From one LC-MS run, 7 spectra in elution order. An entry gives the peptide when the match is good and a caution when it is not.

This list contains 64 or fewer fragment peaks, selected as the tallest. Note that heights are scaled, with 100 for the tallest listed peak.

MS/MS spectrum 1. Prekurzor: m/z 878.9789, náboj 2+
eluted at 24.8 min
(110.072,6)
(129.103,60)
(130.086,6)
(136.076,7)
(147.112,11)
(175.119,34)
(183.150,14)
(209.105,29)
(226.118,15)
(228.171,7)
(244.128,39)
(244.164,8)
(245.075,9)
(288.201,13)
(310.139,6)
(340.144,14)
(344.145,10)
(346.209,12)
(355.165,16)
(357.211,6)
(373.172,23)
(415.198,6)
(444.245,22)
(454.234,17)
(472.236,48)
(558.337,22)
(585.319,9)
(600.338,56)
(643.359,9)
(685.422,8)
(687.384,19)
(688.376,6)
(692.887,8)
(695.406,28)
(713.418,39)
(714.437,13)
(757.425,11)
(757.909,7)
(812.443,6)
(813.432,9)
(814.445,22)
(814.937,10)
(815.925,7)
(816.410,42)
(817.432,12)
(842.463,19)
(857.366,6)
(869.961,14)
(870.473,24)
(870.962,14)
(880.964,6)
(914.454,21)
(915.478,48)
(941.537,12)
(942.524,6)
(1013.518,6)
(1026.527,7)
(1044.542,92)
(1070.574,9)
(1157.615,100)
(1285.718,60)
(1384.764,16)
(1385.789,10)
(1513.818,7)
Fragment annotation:
ion	m/z
y1	175.119
y2	288.201
y5	558.337
y6	687.384
y7	816.410
y8	915.478
y9	1044.542
y10	1157.615
y11	1285.718
y11++	643.359
y12	1384.764
y12++	692.887
y13	1513.818
y13++	757.425
y14++	814.937
b2	244.128
b3	373.172
b4	472.236
b5	600.338
b6	713.418
b7	842.463
b8	941.537
b9	1070.574
y9-H2O	1026.527
b2-H2O	226.118
b3-H2O	355.165
b4-H2O	454.234
b6-H2O	695.406
a4	444.245
a6	685.422
parent-H2O++	869.961
parent-NH3++	870.473
int. VK	228.171
int. DE	245.075
int. DEV	344.145
int. EVK	357.211
Proposed peptides:
1. KDEVKIEVEENGVLR (99%)
Calculated mass: 1755.9367 Da; Error: +3.7 ppm; Share of listed intensity explained: 73%

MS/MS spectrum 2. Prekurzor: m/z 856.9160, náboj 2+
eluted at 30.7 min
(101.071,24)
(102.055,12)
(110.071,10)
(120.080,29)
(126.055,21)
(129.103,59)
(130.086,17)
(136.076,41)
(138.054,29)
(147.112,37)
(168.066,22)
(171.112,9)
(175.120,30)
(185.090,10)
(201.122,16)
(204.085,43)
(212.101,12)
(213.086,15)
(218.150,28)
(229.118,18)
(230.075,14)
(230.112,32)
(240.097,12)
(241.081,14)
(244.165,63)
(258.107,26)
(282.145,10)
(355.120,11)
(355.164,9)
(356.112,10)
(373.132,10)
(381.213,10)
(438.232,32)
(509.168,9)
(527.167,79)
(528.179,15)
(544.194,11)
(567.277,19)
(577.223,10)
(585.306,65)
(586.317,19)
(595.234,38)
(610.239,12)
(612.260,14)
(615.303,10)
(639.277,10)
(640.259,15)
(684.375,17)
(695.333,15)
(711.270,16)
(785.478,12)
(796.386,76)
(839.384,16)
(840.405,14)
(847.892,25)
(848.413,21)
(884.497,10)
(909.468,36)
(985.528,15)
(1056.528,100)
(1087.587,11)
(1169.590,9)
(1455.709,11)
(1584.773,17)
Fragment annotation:
ion	m/z
y1	147.112
y2	218.150
y3	381.213
y4	438.232
y5	567.277
y6	695.333
y7	796.386
y8	909.468
y9	1056.528
y10++	585.306
y13	1455.709
y14	1584.773
b2	258.107
b3	373.132
b5	544.194
y1-H2O	129.103
y1-NH3	130.086
y2-NH3	201.122
b2-H2O	240.097
b2-NH3	241.081
b3-H2O	355.120
b3-NH3	356.112
b5-NH3	527.167
b6-H2O	639.277
b6-NH3	640.259
a1	101.071
a2	230.112
parent-H2O++	847.892
int. GI	171.112
int. DN	230.075
immonium E	102.055
immonium F	120.080
immonium Y	136.076
Proposed peptides:
1. QEDNGIFITQEGYAK (99%)
Calculated mass: 1711.8053 Da; Error: +7.1 ppm; Share of listed intensity explained: 62%

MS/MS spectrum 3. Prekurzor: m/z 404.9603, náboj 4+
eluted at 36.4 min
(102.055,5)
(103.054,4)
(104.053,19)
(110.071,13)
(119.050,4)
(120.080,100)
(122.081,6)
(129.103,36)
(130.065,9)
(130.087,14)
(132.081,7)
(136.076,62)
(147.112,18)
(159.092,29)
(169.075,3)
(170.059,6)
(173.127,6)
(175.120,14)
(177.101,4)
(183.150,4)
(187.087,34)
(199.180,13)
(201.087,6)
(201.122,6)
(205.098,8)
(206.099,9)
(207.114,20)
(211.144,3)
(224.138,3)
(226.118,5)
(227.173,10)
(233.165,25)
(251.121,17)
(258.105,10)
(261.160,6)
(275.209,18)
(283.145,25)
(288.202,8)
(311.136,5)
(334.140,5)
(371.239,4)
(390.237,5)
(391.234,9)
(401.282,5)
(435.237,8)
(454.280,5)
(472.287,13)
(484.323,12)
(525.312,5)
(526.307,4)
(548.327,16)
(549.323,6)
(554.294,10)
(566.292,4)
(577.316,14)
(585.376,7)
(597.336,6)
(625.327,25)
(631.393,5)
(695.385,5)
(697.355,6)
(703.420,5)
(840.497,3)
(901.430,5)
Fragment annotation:
ion	m/z
y1	147.112
y2	275.209
y3	390.237
y7	840.497
y1-H2O	129.103
y1-NH3	130.087
a2	251.121
immonium M	104.053
immonium H	110.071
immonium F	120.080
immonium Y	136.076
Proposed peptides:
1. MFYFSTHSLLDKK (90%)
Calculated mass: 1615.8069 Da; Error: +3.2 ppm; Share of listed intensity explained: 39%

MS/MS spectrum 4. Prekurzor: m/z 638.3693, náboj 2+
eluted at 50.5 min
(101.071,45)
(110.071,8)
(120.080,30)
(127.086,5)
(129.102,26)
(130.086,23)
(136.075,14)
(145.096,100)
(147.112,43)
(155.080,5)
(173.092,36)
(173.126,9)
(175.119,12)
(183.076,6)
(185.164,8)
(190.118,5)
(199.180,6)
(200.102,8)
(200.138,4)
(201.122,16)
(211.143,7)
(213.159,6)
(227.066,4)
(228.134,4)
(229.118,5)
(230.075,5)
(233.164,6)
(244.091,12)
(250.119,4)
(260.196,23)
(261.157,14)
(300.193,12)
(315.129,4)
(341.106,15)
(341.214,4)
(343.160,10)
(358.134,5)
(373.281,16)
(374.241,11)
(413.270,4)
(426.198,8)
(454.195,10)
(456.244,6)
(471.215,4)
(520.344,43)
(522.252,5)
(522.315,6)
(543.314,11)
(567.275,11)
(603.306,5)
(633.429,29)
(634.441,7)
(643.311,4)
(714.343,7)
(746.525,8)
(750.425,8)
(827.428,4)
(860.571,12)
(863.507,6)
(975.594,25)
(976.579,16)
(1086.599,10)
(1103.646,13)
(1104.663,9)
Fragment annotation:
ion	m/z
y1	147.112
y2	260.196
y3	373.281
y4	520.344
y5	633.429
y6	746.525
y7	860.571
y8	975.594
y9	1103.646
b2	173.092
b6	643.311
y1-H2O	129.102
y1-NH3	130.086
y9-NH3	1086.599
y9-H2O++	543.314
b2-H2O	155.080
a2	145.096
int. AQ	200.102
int. NL-CO	200.138
int. NL	228.134
int. QD	244.091
int. AQD	315.129
int. DNL	343.160
int. QDN	358.134
int. LIF	374.241
int. DNLI	456.244
immonium Q	101.071
immonium F	120.080
Proposed peptides:
1. TAQDNLIFLIK (99%)
Calculated mass: 1274.7234 Da; Error: +0.5 ppm; Share of listed intensity explained: 67%

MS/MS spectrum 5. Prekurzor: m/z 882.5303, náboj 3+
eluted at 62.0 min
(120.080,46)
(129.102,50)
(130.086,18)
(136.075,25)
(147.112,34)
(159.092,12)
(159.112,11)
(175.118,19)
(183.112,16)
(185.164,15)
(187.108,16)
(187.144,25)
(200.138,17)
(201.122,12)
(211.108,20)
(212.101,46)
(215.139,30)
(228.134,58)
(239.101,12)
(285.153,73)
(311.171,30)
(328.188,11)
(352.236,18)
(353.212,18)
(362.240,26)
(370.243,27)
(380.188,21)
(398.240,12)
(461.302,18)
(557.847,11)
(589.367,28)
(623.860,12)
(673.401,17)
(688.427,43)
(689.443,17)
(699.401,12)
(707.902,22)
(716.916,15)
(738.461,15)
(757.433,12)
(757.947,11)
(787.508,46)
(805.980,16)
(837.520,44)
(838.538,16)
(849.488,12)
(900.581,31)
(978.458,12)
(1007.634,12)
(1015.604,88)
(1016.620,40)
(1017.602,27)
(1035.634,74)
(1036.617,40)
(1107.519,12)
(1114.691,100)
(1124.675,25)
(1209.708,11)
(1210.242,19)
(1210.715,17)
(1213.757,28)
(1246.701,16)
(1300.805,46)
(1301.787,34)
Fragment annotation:
ion	m/z
y1	147.112
y3	362.240
y4	461.302
y5	589.367
y6	688.427
y7	787.508
y8	900.581
y9	1015.604
y10	1114.691
y10++	557.847
y11	1213.757
y12	1300.805
y15++	805.980
y21++	1124.675
y23++	1209.708
b2	228.134
b3	285.153
b4	398.240
b7	738.461
b8	837.520
b10	1035.634
b12++	623.860
b13++	673.401
b14++	716.916
y1-H2O	129.102
y1-NH3	130.086
b2-NH3	211.108
b10-H2O	1017.602
b14-H2O++	707.902
b15-H2O++	757.433
b15-NH3++	757.947
a2	200.138
a4	370.243
a10	1007.634
int. VS-CO	159.112
int. VS	187.108
int. PN	212.101
int. PNV	311.171
int. VDL	328.188
Proposed peptides:
1. LNGIALRVPTPNVSVVDLVVQVSKK (99%)
Calculated mass: 2644.5640 Da; Error: +1.9 ppm; Share of listed intensity explained: 70%

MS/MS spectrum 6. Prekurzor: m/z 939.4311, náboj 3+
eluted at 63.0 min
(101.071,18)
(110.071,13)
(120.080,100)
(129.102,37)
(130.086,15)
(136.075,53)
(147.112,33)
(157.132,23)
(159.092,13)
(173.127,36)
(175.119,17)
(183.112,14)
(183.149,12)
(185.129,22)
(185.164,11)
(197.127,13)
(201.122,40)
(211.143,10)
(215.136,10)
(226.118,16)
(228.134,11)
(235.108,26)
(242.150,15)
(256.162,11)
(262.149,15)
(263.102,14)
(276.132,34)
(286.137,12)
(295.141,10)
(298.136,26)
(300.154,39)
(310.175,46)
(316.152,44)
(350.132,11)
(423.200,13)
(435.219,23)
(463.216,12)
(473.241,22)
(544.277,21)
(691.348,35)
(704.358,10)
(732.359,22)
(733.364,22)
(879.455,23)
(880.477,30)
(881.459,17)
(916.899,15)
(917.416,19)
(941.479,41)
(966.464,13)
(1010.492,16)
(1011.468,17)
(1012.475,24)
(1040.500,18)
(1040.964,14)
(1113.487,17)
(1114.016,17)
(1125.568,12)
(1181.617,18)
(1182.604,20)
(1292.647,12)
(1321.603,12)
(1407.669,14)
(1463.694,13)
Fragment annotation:
ion	m/z
y1	147.112
y2	310.175
y3	473.241
y4	544.277
y5	691.348
y16++	916.899
y17++	966.464
b2	201.122
b3	316.152
b4	463.216
y1-H2O	129.102
y1-NH3	130.086
b2-H2O	183.112
b3-H2O	298.136
a2	173.127
int. VGE	286.137
int. SDF	350.132
int. FQF	423.200
immonium Q	101.071
immonium H	110.071
immonium F	120.080
immonium Y	136.075
Proposed peptides:
1. LSDFQFFVGEGMHDDSTLVFAYYK (90%)
Calculated mass: 2815.2840 Da; Error: -4.4 ppm; Share of listed intensity explained: 46%

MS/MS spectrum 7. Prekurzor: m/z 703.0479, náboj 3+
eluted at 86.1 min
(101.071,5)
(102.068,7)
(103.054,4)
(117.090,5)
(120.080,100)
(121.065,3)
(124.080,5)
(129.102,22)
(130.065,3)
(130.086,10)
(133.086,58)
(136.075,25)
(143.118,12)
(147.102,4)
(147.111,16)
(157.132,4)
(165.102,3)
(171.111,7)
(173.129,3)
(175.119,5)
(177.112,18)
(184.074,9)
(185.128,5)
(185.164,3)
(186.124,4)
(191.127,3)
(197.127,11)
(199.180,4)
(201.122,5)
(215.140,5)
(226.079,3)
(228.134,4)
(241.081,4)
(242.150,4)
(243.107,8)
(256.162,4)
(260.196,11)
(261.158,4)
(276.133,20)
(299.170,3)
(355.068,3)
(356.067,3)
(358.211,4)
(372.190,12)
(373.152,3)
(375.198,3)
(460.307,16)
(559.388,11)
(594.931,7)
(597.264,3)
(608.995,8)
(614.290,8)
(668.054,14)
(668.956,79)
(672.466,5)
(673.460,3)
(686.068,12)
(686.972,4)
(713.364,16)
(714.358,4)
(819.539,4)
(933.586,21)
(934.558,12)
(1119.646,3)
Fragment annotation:
ion	m/z
y1	147.111
y2	260.196
y4	460.307
y5	559.388
y6	672.466
y7	819.539
y8	933.586
b3	372.190
b5	614.290
b6	713.364
y1-H2O	129.102
y1-NH3	130.086
b5-NH3	597.264
a2	197.127
immonium Q	101.071
immonium F	120.080
Proposed peptides:
1. [-17.0265]-QLFQNVQM[+15.9949]SVNFLVSLLK (70%)
2. [-17.0265]-QIFQNVQM[+15.9949]SVNFLVSLLK (25%)

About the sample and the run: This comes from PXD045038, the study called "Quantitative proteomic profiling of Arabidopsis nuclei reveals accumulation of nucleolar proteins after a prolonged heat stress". Biological source: Arabidopsis thaliana. Experimental condition: strain: Col-0; material: seedling nuclei; time: 15-day-old seedlings; medium: MS medium with 1% sucrose; extract: nuclear protein extract. Enzyme: trypsin. Instrument | Q Exactive Plus.